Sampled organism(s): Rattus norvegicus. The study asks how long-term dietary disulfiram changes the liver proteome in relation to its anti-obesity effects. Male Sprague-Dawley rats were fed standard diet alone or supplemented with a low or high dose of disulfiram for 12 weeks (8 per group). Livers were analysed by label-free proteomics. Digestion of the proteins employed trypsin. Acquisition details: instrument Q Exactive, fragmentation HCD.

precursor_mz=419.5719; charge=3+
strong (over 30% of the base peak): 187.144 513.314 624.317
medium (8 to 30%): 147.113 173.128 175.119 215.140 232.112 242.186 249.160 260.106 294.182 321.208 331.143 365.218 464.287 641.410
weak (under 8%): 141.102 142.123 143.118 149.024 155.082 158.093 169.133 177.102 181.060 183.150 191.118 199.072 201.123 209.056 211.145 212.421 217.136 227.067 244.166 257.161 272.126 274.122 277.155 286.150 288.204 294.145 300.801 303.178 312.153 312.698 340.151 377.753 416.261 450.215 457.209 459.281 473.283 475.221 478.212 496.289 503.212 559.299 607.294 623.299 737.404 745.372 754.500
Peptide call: [-18.0106]-EDLYLKPIQR, fair
Peak annotations: [(158.093, "y1-NH3+"), (175.119, "y1+"), (199.072, "a2+"), (209.056, "b2-H2O+"), (227.067, "b2+"), (257.161, "y4++"), (286.150, "y2-NH3+"), (303.178, "y2+"), (312.153, "a3+"), (312.698, "y5-NH3++"), (321.208, "y5++"), (340.151, "b3+"), (377.753, "y6++"), (416.261, "y3+"), (459.281, "y7++"), (475.221, "a4+"), (496.289, "y4-NH3+"), (503.212, "b4+"), (513.314, "y4+"), (641.410, "y5+"), (754.500, "y6+")]